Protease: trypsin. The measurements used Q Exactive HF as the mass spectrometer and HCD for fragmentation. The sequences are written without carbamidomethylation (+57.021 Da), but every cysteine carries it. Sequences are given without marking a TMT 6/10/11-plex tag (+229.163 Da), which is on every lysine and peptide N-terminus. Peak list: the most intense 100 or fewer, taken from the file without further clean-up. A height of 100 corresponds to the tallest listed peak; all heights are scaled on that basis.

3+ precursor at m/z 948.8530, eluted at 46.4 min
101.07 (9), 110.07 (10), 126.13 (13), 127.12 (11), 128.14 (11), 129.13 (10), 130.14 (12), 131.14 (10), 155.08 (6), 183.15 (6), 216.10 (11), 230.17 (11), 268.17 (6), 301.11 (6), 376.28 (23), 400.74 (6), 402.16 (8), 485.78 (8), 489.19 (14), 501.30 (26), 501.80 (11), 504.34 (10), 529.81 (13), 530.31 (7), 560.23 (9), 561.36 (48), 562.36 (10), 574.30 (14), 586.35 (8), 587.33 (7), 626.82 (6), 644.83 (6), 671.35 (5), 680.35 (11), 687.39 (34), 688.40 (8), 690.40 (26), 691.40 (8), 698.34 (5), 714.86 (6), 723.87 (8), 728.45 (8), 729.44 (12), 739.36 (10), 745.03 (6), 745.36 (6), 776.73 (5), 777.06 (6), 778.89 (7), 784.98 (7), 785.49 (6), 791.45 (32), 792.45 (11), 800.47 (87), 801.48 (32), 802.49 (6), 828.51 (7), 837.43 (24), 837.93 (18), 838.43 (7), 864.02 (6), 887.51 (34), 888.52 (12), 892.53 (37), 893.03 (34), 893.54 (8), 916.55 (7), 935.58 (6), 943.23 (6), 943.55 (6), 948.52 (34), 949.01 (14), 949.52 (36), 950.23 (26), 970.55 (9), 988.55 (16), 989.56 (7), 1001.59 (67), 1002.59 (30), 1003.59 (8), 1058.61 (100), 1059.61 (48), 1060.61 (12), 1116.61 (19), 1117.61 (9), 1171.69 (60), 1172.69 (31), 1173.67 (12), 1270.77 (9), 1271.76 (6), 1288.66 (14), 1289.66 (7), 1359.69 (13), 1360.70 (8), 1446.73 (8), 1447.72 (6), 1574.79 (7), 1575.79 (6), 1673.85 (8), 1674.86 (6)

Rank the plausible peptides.
SEQLLSTQGDASQVIGPLTEGQK
How sure: very high
Alternative assignments: -

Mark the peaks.
1058.61 → y8
800.47 → b5
1001.59 → y7
1171.69 → y9
1059.61 → y8 isotope
561.36 → y3
687.39 → b4
887.51 → b6
791.45 → y5
801.48 → b5 isotope
1172.69 → y9 isotope
1002.59 → y7 isotope
501.30 → y7++
690.40 → y4
376.28 → y1
1116.61 → b8
988.55 → b7
1288.66 → b10
574.30 → b3
529.81 → y8++
126.13 → tag reporter
1359.69 → b11
888.52 → b6 isotope
1060.61 → y8 2nd isotope
130.14 → tag reporter
127.12 → tag reporter
501.80 → y7++ isotope
792.45 → y5 isotope
128.14 → tag reporter
216.10 → int SQ
230.17 → intact tag
562.36 → y3 isotope
131.14 → tag reporter
129.13 → tag reporter
504.34 → y2
101.07 → imm Q
1270.77 → y10
970.55 → b7-H2O
1117.61 → b8 isotope
402.16 → int TQGD
691.40 → y4 isotope
1446.73 → b12
688.40 → b4 isotope
586.35 → y9++
1673.85 → b14
1003.59 → y7 2nd isotope
1360.70 → b11 isotope
1289.66 → b10 isotope
1574.79 → b13
530.31 → y8++ isotope
989.56 → b7 isotope
301.11 → int QGD
1447.72 → b12 isotope
1674.86 → b14 isotope
268.17 → int IGP
1271.76 → y10 isotope
155.08 → int GP
1575.79 → b13 isotope
802.49 → b5 2nd isotope

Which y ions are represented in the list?
y1, y2, y3, y4, y5, y7, y8, y9 and y10.